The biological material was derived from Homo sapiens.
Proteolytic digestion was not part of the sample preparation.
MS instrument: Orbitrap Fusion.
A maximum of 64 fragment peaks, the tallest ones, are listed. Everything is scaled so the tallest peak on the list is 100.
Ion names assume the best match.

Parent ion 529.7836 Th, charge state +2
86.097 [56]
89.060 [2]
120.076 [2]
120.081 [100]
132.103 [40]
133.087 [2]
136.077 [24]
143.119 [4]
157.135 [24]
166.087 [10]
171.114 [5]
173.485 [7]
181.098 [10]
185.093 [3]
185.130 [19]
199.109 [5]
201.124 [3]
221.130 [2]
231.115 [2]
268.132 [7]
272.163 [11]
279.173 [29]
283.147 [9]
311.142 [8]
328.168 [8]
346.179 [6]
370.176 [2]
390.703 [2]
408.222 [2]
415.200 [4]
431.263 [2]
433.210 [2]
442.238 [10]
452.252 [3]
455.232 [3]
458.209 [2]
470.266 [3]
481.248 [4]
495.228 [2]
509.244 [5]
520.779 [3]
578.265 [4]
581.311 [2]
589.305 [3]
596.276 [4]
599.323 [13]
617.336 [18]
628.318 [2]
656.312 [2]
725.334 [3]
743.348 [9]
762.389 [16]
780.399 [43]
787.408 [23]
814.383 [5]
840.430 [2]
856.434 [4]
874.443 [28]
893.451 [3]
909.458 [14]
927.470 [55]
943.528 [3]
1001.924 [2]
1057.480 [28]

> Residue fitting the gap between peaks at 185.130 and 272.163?
The gap amounts to 87.033; the matching residue is serine (S) at residue mass 87.032.

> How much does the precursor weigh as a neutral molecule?
1057.553 Da, where the mass equals 2 times (m/z − 1.00728).

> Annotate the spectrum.
- 132.103: y1
- 279.173: y2
- 442.238: y3
- 589.305: y4
- 787.408: y6
- 874.443: y7
- 185.130: b2
- 272.163: b3
- 470.266: b5
- 617.336: b6
- 780.399: b7
- 927.470: b8
- 856.434: y7-H2O
- 452.252: b5-H2O
- 599.323: b6-H2O
- 762.389: b7-H2O
- 909.458: b8-H2O
- 157.135: a2
- 520.779: parent-H2O²⁺
- 171.114: int PT-CO
- 181.098: int PT-H2O
- 185.093: int SP
- 199.109: int PT
- 201.124: int LS
- 283.147: int FY-CO
- 311.142: int FY
- 328.168: int PTF-H2O
- 346.179: int PTF
- 433.210: int SPTF
- 458.209: int FYF
- 509.244: int PTFY
- 656.312: int PTFYF
- 86.097: Imm-L/I
- 120.081: Imm-F
- 136.077: Imm-Y

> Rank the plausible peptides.
ALSPTFYFL [firm]

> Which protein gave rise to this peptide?
E3 ubiquitin-protein ligase UBR4 (UBR4, Q5T4S7), residues 2032 to 2040.

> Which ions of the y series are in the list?
y1, y2, y3, y4, y6 and y7.

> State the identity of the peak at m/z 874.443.
Peak at m/z 874.443, assigned y7: the last 7 residues (SPTFYFL), charge 1+.

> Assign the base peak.
Ion Imm-F is the peak at m/z 120.081: the immonium ion of phenylalanine.